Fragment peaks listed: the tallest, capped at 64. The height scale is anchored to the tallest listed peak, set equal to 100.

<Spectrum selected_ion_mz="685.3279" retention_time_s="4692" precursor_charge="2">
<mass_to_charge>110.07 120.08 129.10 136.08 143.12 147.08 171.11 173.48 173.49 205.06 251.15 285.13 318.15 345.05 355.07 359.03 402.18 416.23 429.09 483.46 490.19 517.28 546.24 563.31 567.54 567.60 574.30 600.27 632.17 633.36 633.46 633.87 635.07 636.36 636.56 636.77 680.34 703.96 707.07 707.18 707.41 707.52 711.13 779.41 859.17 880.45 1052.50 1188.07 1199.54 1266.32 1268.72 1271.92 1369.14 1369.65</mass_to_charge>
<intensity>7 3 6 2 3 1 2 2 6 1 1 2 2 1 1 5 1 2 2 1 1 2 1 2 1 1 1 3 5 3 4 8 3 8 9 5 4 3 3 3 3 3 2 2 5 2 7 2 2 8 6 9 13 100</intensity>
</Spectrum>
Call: GLM(ox)GDTVYTHFL
Probability: 99%
Modified residues: oxidation on M3 | Chemical formula: C62H92N14O19S | Theoretical neutral mass: 1368.6384 Da | Error: +2.1 ppm | Share of listed intensity explained: 51% | Cleavages seen: 8 of 11 | Protein match: Kidney mitochondrial carrier protein 1 (SLC25A30, Q5SVS4) | Precursor neutral mass: 1368.641 Da | Residues whose order the peaks leave open: G1-L2, G4-D5, F11-L12
Fragment annotation: 416.23: y3 | 517.28: y4 | 680.34: y5 | 779.41: y6 | 880.45: y7 | 1052.50: y9 | 1199.54: y10 | 600.27: y10^2+ | 171.11: b2 | 318.15: b3 | 490.19: b5 | 546.24: b10^2+ | 143.12: a2 | 1369.65: p | 110.07: immonium H | 120.08: immonium F | 136.08: immonium Y

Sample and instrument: Sample origin: Homo sapiens. Sample details: run type: fraction series; strain: SK-N-MC expressing HLA-A*02:01; material: cells; health: Ewing sarcoma; treatment: untreated; extract: HLA class I peptides (bb7.2 immunoprecipitation); fraction: 6. There was no protease digestion in this experiment. What were the spectra measured on? Orbitrap Fusion.